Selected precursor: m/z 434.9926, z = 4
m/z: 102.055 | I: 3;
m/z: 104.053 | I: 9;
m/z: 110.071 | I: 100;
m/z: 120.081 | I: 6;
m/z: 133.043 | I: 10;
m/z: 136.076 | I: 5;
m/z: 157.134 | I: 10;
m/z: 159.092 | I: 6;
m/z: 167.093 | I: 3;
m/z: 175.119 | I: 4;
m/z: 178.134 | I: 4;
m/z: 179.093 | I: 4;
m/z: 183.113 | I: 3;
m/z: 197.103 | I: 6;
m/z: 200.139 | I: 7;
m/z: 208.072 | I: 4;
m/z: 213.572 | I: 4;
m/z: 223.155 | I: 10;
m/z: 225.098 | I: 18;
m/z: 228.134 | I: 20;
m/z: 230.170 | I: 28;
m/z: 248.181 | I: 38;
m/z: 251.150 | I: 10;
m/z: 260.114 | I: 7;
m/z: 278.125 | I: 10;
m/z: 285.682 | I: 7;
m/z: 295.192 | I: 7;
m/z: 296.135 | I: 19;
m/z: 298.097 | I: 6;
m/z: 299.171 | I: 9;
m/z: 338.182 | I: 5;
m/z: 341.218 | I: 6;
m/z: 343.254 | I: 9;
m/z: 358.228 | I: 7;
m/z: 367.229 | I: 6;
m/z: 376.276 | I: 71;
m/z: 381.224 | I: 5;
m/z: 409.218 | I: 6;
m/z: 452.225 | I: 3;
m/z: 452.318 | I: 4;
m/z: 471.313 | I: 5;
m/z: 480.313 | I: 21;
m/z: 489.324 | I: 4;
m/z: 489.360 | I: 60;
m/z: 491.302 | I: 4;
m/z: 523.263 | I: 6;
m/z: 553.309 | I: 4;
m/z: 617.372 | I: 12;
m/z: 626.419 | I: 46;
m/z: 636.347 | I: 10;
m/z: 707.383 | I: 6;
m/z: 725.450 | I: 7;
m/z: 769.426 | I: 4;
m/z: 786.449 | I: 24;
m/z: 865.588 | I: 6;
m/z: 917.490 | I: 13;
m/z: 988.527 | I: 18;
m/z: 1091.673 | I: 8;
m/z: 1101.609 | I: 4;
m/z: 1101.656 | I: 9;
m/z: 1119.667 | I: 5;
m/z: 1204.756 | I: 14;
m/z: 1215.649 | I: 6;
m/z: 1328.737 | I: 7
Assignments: imm H = 110.071, y1 = 376.276, y2 = 489.360, y3 = 626.419, cleaved tag = 230.170, y4 = 786.449, int. LN = 228.134, int. ASH = 296.135, int. SH = 225.098, y6 = 988.527, y5 = 917.490, int. HL-28 = 223.155, int. HL = 251.150, b6 = 636.347, int. ASH-18 = 278.125, imm C(cam) = 133.043, a2 = 157.134, imm M = 104.053, int. NLA = 299.171, y9 = 1328.737, int. LN-28 = 200.139, int. SH-28 = 197.103, int. C(cam)H = 298.097, int. LNL = 341.218, b4 = 409.218, y8 = 1215.649, a4 = 381.224, int. SHL = 338.182, y7 = 1101.609, y4-17 = 769.426, int. SHLN = 452.225
Best hit: LASHLNLAMC(cam)HLK(tmt), probability 0.99
Modifications: carbamidomethylation on C10 and a TMT 6/10/11-plex tag on K13; Calculated mass: 1735.9429 Da; Precursor mass error: -0.9 ppm; Explained intensity: 70%; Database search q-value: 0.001; From protein: Peptidyl-prolyl cis-trans isomerase FKBP4 (FKBP4, Q02790); Position in protein: 319-331; Species: Homo sapiens

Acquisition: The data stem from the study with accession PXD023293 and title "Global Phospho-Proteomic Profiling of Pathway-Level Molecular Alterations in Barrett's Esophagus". The sample comes from Homo sapiens. The proteins underwent trypsin digestion. Instrument for these spectra: Q Exactive HF-X. Multiply charged fragments may be listed at their singly charged m/z, since the data were charge-deconvoluted.